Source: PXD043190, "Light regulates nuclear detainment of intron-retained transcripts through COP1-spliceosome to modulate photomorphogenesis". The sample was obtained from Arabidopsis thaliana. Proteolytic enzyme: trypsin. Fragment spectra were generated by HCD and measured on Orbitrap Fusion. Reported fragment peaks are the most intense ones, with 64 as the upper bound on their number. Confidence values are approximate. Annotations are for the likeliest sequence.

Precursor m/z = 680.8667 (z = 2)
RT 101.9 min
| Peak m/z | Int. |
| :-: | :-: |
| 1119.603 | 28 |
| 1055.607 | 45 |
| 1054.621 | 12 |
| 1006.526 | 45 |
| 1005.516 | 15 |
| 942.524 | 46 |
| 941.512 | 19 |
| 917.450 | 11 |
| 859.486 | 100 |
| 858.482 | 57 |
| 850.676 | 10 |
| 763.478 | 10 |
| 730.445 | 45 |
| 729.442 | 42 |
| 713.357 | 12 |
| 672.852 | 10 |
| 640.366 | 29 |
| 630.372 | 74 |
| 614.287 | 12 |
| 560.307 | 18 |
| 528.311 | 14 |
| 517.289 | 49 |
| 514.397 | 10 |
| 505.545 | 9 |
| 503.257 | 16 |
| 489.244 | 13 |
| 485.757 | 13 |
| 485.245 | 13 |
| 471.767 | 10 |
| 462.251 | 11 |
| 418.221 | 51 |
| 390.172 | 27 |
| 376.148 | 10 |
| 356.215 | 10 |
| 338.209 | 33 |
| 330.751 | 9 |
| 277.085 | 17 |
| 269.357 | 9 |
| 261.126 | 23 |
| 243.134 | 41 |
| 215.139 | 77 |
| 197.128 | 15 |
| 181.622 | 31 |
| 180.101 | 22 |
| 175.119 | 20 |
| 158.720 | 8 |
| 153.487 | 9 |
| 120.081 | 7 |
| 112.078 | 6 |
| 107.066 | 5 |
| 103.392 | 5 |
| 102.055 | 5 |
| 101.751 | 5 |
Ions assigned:
- 215.139: a2
- 630.372: y5
- 858.482: y7
- 418.221: y3
- 517.289: y4
- 729.442: y6
- 243.134: b2
- 338.209: b3-H2O
- 390.172: int LM[Oxidation]E
- 261.126: int LM[Oxidation]
- 175.119: y1
- 277.085: int M[Oxidation]E
- 503.257: b4
- 1005.516: y8
- 485.245: b4-H2O
- 713.357: b6-H2O
- 614.287: b5-H2O
- 356.215: b3
- 102.055: a1
Leading candidate: EILM[Oxidation]EVIVGWR (confidence 99%)
Mods: oxidation on M4
Elemental formula: C62H101N15O17S
Theoretical neutral mass: 1359.7221 Da
Explained intensity: 48%
Bond coverage: 8 of 10
Precursor neutral mass: 1359.719 Da